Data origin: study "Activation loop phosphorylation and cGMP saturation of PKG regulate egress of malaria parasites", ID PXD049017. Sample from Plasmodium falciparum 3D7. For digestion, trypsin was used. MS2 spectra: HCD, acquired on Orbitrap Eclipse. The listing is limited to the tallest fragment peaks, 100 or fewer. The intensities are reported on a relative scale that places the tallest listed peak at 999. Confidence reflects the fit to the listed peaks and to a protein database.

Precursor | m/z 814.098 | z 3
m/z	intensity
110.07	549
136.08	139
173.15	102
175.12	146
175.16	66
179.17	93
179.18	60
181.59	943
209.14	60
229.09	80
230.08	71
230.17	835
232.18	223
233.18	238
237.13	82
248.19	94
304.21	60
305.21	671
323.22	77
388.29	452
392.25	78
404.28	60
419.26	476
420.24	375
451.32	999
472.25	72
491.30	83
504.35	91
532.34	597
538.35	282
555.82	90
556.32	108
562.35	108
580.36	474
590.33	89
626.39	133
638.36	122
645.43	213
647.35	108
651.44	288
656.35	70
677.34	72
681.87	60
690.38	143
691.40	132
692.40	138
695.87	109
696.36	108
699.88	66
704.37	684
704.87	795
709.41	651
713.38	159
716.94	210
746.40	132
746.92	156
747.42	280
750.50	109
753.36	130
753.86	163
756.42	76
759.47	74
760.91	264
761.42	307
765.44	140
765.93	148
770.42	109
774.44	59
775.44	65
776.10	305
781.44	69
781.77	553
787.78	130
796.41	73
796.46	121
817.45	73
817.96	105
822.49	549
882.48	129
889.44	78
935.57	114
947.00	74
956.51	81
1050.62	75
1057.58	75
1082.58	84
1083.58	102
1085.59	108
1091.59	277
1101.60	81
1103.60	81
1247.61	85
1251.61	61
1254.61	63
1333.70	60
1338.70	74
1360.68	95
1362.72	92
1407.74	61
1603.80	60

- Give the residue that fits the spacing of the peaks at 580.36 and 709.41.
  Peak-to-peak difference 129.05; matches glutamate (E), residue mass 129.04.

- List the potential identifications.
  1) [TMTpro]-DK[TMTpro]EES[Phospho]NNIIEEK[TMTpro], probability 0.99

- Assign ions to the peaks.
  305.21 [intact tag] | 392.25 [a1] | 420.24 [b1] | 451.32 [y1] | 491.30 [b3(2+)] | 555.82 [b4(2+)] | 556.32 [b4(2+) 13C] | 562.35 [y2-H2O] | 580.36 [y2] | 590.33 [b5-H3PO4(2+)] | 647.35 [b6-H3PO4(2+)] | 691.40 [y3-H2O] | 704.37 [b7-H3PO4(2+)] | 704.87 [b7-H3PO4(2+) 13C] | 709.41 [y3] | 753.36 [b7(2+)] | 753.86 [b7(2+) 13C] | 760.91 [b8-H3PO4(2+)] | 761.42 [b8-H3PO4(2+) 13C] | 781.44 [prec-H3PO4(3+)] | 817.45 [b9-H3PO4(2+)] | 817.96 [b9-H3PO4(2+) 13C] | 822.49 [y4] | 935.57 [y5] | 1407.74 [b7-H3PO4]

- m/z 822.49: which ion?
  m/z 822.49 is y4: the last 4 residues (IEEK), charge 1+.

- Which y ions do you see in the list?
  y1, y2, y3, y4 and y5.

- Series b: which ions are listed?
  b1, b3, b4 and b7.

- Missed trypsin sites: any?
  1 missed: after K2.